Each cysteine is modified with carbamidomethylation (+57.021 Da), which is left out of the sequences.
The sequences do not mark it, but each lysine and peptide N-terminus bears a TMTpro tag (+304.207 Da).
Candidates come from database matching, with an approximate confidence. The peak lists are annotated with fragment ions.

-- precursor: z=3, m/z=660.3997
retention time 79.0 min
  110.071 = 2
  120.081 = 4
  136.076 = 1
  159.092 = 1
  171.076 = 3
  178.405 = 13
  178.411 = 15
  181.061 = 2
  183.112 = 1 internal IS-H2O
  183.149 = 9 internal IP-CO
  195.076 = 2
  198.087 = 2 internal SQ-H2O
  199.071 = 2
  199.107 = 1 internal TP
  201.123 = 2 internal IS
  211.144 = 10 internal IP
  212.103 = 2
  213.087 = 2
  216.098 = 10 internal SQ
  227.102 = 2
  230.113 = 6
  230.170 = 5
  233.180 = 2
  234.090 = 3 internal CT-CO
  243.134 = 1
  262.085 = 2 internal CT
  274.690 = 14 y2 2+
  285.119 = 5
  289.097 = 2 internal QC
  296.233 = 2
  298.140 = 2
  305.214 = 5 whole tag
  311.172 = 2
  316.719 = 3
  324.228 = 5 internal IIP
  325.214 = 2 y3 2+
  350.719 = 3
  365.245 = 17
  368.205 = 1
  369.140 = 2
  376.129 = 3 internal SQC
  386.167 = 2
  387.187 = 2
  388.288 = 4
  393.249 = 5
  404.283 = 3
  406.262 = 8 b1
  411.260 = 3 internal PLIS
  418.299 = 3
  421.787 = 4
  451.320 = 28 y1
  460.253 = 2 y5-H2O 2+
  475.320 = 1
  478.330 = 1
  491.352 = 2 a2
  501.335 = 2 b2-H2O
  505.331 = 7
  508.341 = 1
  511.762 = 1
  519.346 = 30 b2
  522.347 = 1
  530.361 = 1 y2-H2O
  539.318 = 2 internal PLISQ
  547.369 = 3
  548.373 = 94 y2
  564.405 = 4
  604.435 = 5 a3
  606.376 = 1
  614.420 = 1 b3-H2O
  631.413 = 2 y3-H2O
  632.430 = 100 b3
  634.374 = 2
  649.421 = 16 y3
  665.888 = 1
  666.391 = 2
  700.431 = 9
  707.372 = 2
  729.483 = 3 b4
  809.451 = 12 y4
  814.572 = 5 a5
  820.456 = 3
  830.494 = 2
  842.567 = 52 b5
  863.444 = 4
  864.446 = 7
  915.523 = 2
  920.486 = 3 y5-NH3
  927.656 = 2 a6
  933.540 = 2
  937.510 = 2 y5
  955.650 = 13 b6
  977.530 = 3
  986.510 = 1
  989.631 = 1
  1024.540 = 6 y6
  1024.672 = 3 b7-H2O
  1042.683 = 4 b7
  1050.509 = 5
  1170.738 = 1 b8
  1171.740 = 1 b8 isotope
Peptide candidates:
1. TIIPLISQCTPK (prob. 0.99)
PTMs: only the fixed ones; Calculated mass: 1978.1782 Da; Matched intensity: 71%; Bonds covered: 11 of 11; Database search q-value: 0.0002; Protein match: Malate dehydrogenase, mitochondrial (MDH2, P40926); Location: 204-215; Observed mass: 1978.177 Da; Residues the ladder does not order: none

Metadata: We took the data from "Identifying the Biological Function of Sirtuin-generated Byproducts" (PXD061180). organism=Homo sapiens. Experimental condition: strain: HCT116; material: cell lysate; extract: soluble fraction after 48-58 °C heat gradient; multiplexed treatments: water control, O-acetyl-ADP-ribose, ADP-ribose, nicotinamide, NAD, AMP (1 mM each). Enzyme: trypsin. Spectra were acquired by HCD fragmentation; the instrument was Orbitrap Fusion Lumos.